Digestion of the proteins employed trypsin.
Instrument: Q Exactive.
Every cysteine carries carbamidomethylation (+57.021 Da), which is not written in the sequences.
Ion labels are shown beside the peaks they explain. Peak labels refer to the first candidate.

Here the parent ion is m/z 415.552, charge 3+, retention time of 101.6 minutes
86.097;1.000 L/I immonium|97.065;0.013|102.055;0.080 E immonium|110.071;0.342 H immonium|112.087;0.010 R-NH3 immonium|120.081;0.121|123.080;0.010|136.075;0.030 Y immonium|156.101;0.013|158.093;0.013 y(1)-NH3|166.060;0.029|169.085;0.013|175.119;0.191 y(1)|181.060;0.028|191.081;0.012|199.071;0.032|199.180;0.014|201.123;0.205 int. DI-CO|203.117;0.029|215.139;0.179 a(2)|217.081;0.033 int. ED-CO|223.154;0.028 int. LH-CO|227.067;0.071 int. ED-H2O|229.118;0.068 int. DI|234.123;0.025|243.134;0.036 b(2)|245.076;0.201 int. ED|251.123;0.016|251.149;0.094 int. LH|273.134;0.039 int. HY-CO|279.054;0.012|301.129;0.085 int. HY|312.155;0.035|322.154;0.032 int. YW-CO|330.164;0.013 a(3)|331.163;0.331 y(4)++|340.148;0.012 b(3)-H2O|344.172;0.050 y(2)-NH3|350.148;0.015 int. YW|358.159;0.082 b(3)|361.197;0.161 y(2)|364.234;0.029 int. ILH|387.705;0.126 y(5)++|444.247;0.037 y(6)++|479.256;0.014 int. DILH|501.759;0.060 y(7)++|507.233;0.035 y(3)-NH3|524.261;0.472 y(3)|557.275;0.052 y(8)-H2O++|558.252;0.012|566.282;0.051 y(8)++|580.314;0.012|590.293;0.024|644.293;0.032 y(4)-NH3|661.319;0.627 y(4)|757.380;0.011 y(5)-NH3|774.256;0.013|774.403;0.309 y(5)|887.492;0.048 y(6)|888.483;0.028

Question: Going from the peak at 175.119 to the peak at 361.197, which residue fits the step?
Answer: It works out to 186.078, which fits tryptophan (W) (residue mass 186.079).

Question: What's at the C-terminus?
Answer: Arginine (R).

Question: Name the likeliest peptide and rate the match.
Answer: {"LEDILHYWR": "99%"}

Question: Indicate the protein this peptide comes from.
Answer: SLC25A23S (MEDL_18831, A0A8S3RCR9), residues 156 to 164.

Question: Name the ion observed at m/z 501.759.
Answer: The ion observed at m/z 501.759 is y(7)++. It represents the last 7 residues (DILHYWR), charge 2+.

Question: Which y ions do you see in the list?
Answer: y1, y2, y3, y4, y5, y6, y7 and y8.

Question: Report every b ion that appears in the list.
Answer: b2 and b3.